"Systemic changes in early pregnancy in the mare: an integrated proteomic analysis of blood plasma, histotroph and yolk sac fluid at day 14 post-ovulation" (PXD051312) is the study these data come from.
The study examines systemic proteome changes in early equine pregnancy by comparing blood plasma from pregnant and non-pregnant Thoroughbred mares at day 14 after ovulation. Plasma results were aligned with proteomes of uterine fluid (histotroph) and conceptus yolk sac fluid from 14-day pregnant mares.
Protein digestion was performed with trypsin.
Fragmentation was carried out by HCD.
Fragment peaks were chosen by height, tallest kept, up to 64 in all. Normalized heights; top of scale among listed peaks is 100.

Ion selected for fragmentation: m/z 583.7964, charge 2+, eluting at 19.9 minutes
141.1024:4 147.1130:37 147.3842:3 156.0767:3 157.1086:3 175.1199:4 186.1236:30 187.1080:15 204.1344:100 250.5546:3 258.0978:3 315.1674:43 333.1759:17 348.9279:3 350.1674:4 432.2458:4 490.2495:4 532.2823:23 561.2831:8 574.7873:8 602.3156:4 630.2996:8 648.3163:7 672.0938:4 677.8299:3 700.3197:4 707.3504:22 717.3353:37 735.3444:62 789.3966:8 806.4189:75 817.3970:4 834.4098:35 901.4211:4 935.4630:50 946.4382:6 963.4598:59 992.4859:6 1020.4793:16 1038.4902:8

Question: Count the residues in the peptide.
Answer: Residues: 11.

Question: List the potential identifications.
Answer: RMTTASSVEGK, probability 99%

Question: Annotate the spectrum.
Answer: y2 = 204.13 | a8 = 806.42 | b7 = 735.34 | b9 = 963.46 | a9 = 935.46 | y3-H2O = 315.17 | y1 = 147.11 | b7-H2O = 717.34 | b8 = 834.41 | y2-H2O = 186.12 | a7 = 707.35 | y3 = 333.18 | b10 = 1020.48 | y2-NH3 = 187.11 | b6-H2O = 630.30 | precursor-H2O++ = 574.79 | b5 = 561.28 | b6 = 648.32 | y10-H2O = 992.49 | b9-NH3 = 946.44 | b4 = 490.25 | b8-NH3 = 817.40 | y4 = 432.25

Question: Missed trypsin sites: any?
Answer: The missed-cleavage count is 1, with no cut after R1.

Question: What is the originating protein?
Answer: Dihydrofolate reductase (DHFR, F6PUB9), residues 37 to 47.